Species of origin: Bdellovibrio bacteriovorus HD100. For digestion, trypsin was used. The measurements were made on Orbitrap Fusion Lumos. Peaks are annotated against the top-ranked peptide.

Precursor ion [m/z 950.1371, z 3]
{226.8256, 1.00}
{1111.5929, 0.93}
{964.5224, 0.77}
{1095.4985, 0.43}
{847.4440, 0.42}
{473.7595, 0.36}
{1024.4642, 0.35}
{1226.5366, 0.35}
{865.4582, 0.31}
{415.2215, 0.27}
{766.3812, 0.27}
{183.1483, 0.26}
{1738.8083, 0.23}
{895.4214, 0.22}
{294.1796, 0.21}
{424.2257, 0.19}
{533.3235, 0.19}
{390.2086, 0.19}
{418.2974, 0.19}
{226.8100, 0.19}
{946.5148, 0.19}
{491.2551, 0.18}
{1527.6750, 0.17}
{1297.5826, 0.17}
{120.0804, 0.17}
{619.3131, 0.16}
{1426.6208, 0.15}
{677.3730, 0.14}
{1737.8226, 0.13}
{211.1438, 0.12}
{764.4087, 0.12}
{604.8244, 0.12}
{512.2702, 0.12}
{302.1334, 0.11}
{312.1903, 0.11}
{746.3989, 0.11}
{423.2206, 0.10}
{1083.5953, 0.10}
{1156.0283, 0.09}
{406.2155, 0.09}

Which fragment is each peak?
390.2086 y3 +SQR
491.2551 y4 +T
619.3131 y5 +Q
766.3812 y6 +F
895.4214 y7 +E
1024.4642 y8 +E
1095.4985 y9 +A
1226.5366 y10 +M
1297.5826 y11 +A
1426.6208 y12 +E
1527.6750 y13 +T
418.2974 b1 +[+304.2071]-I
533.3235 b2 +D
677.3730 b4 +GS
764.4087 b5 +S
865.4582 b6 +T
964.5224 b7 +V
1111.5929 b8 +F
746.3989 b5-H2O
847.4440 b6-H2O
946.5148 b7-H2O
1083.5953 a8
183.1483 PI-CO internal
211.1438 PI internal
294.1796 PIT-H2O internal
302.1334 TEA internal
312.1903 PIT internal
512.2702 PITEA internal
120.0804 Imm-F

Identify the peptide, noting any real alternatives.
- [+304.2071]-IDGSSTVFPITEAMAEEFQTSQR: 99%

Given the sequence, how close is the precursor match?
The calculated m/z comes out at 950.1380, for an error of -0.9 ppm.

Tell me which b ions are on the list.
b1, b2, b4, b5, b6, b7 and b8.